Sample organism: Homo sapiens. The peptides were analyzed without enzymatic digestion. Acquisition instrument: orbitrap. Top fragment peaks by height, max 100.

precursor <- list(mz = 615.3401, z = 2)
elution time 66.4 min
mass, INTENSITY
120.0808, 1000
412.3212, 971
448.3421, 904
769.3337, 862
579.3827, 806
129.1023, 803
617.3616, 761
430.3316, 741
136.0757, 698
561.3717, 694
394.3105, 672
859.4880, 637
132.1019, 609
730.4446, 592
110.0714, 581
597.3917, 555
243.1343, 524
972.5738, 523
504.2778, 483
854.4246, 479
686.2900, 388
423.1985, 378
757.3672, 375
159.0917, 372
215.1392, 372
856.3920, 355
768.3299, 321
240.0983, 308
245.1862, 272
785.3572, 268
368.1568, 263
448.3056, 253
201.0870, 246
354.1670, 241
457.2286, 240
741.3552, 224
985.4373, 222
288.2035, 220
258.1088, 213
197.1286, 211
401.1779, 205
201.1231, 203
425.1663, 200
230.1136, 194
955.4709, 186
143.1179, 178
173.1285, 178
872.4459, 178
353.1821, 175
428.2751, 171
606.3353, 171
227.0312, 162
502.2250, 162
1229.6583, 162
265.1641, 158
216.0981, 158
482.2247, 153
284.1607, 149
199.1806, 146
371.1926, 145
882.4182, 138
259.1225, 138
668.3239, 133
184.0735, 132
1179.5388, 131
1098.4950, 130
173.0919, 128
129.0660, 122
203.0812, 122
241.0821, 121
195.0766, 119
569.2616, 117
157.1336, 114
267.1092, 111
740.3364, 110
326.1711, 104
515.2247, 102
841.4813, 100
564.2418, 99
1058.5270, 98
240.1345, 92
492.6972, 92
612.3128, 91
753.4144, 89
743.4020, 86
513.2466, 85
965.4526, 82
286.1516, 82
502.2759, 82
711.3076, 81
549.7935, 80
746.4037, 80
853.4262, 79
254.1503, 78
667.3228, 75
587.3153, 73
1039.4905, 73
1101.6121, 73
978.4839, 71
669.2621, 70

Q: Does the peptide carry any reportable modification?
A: None.

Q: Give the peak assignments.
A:
mz,ion
132.1019,y1 +L
288.2035,y2 +R
504.2778,y4 +TD
617.3616,y5 +L
730.4446,y6 +I
859.4880,y7 +E
972.5738,y8 +L
1101.6121,y9 +E
258.1088,b2 +QE
371.1926,b3 +L
549.7935,b9^2
841.4813,y7-H2O
240.0983,b2-H2O
241.0821,b2-NH3
353.1821,b3-H2O
354.1670,b3-NH3
482.2247,b4-H2O
230.1136,a2
606.3353,p-H2O^2

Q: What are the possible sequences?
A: QELEILTDRL, probability 99%